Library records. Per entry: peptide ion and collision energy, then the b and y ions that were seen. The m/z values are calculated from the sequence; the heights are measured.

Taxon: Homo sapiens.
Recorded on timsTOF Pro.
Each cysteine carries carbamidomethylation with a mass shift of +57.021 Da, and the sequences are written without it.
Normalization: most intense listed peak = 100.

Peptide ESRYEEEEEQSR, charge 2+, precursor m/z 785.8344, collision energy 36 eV
262.151 82 y2
373.183 68 b3
390.210 49 y3
519.252 43 y4
536.246 27 b4
648.295 49 y5
665.289 28 b5
777.337 100 y6
794.332 43 b6
906.380 77 y7
1181.459 15 b9

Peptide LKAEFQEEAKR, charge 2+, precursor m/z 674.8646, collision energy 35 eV
374.251 92 y3
503.294 97 y4
589.334 34 b5
760.395 100 y6
907.463 94 y7
975.478 16 b8
1036.506 55 y8
1107.543 81 y9

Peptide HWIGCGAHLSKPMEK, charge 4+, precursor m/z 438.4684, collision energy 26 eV
252.628 28 y4(2+)
276.155 13 y2
324.146 100 b2
407.196 53 y3
416.733 14 y7(2+)
437.230 7 b3
460.203 15 b8(2+)
485.263 23 y8(2+)
494.251 31 b4
504.249 44 y4
516.745 21 b9(2+)
549.292 25 y10(2+)
560.261 47 b10(2+)
629.308 13 y11(2+)
632.344 32 y5
657.818 42 y12(2+)
711.303 27 b6
719.376 21 y6
782.340 36 b7
832.460 15 y7
919.399 7 b8
969.519 7 y8
1097.577 21 y10

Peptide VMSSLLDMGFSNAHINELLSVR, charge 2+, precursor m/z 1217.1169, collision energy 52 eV
474.303 59 y4
518.264 32 b5
631.348 100 b6
716.430 74 y6
746.375 58 b7
877.416 59 b8
934.437 15 b9
1080.616 14 y9
1352.728 30 y12

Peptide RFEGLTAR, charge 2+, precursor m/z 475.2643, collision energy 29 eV
304.177 40 b2
347.204 22 y3
433.219 15 b3
490.241 80 b4
517.309 65 y5
603.325 40 b5
646.352 43 y6
704.373 72 b6
775.410 55 b7
793.420 100 y7

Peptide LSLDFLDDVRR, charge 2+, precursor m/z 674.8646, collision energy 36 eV
314.207 75 b3
429.234 33 b4
430.288 100 y3
545.315 31 y4
576.303 36 b5
660.342 40 y5
773.426 69 y6
804.414 36 b7
919.441 20 b8
920.495 20 y7
1018.509 17 b9
1035.522 31 y8
1174.610 53 b10

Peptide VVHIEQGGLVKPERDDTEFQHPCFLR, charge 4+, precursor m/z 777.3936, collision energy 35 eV
336.203 48 b3
516.795 70 b10(2+)
595.302 46 y4
692.355 47 y5
706.388 27 b6
829.414 32 y6
973.944 100 y15(2+)
1087.526 48 y17(2+)
1139.577 41 b20(2+)

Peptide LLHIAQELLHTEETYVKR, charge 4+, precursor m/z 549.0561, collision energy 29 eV
364.234 45 b3
402.282 51 y3
513.267 100 y8(2+)
548.355 46 b5
565.346 38 y4
581.796 29 y9(2+)
676.414 40 b6
805.457 45 b7
1025.526 31 y8

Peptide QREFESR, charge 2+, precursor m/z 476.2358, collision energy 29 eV
262.151 64 y2
391.194 84 y3
414.210 78 b3
538.262 100 y4
561.278 78 b4
667.305 91 y5
690.321 43 b5
777.353 67 b6
823.406 37 y6

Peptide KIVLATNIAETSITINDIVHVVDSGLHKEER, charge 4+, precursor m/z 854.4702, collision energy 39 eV
242.186 50 b2
304.162 45 y2
341.255 53 b3
370.737 68 b7(2+)
427.279 58 b8(2+)
433.204 14 y3
434.735 54 y7(2+)
454.339 68 b4
462.797 100 b9(2+)
478.251 72 y8(2+)
525.376 87 b5
527.319 68 b10(2+)
535.765 43 y9(2+)
561.299 39 y4
577.843 22 b11(2+)
621.359 45 b12(2+)
626.424 50 b6
634.833 56 y11(2+)
698.358 10 y5
703.363 46 y12(2+)
728.424 80 b14(2+)
740.466 33 b7
752.897 23 y13(2+)
853.551 27 b8
866.952 76 y15(2+)
868.464 39 y7
899.501 41 b17(2+)
923.974 93 y16(2+)
924.588 46 b9
955.496 23 y8
980.516 73 y17(2+)
1031.040 81 y18(2+)
1053.630 11 b10
1070.522 33 y9
1087.582 22 y19(2+)
1131.098 30 y20(2+)
1154.678 11 b11
1169.591 10 y10
1181.622 77 y21(2+)
1241.710 46 b12
1246.143 28 y22(2+)
1268.659 40 y11
1281.661 81 y23(2+)
1338.204 15 y24(2+)
1354.794 32 b13
1395.225 37 y25(2+)
1504.787 73 y13

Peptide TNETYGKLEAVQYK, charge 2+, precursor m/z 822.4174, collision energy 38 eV
216.098 49 b2
310.176 49 y2
345.140 47 b3
438.235 100 y3
446.188 68 b4
537.303 73 y4
608.340 49 y5
609.251 28 b5
666.273 47 b6
737.383 76 y6
850.467 12 y7
907.452 12 b8
1035.583 99 y9
1036.495 91 b9
1198.647 26 y10
1206.600 31 b11
1299.694 26 y11
1497.722 45 b13